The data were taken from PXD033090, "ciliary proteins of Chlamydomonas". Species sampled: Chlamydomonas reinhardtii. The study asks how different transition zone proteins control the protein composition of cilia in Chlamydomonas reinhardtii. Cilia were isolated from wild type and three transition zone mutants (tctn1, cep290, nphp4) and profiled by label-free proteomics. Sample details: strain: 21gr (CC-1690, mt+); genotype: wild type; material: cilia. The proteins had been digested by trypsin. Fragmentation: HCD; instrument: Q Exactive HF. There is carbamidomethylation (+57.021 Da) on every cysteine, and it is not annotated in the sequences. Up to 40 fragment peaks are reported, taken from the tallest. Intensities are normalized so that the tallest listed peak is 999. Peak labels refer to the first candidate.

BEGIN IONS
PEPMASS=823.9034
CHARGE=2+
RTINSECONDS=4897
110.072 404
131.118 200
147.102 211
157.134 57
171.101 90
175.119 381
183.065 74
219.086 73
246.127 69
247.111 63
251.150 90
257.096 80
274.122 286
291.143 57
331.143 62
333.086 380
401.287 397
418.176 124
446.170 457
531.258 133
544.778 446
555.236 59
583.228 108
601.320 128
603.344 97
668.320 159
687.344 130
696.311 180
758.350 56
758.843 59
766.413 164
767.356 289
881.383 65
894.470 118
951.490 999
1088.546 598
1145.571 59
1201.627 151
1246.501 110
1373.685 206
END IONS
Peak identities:
175.12 → y1 +R
401.29 → y3 +LL
603.34 → y5 +SD
766.41 → y6 +Y
894.47 → y7 +Q
951.49 → y8 +G
1088.55 → y9 +H
544.78 → y9(2+)
1201.63 → y10 +I
601.32 → y10(2+)
1373.69 → y12 +GD
687.34 → y12(2+)
767.36 → y13(2+) +C
274.12 → b2 +IC
331.14 → b3 +G
446.17 → b4 +D
696.31 → b6 +IH
758.35 → y13-H2O(2+)
758.84 → y13-NH3(2+)
246.13 → a2
418.18 → a4
668.32 → a6
251.15 → internal IH
333.09 → internal CGD
110.07 → imm(H)
Rank 1: ICGDIHGQYSDLLR
Match probability: 0.99
Other contenders: nothing close
Mods: only the fixed ones
Elemental formula: C70H111N21O23S
Calculated mass: 1645.7882 Da
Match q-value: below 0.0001
From protein: Serine/threonine-protein phosphatase (CHLRE_06g292550v5, Q9XGU3)
Precursor neutral mass: 1645.792 Da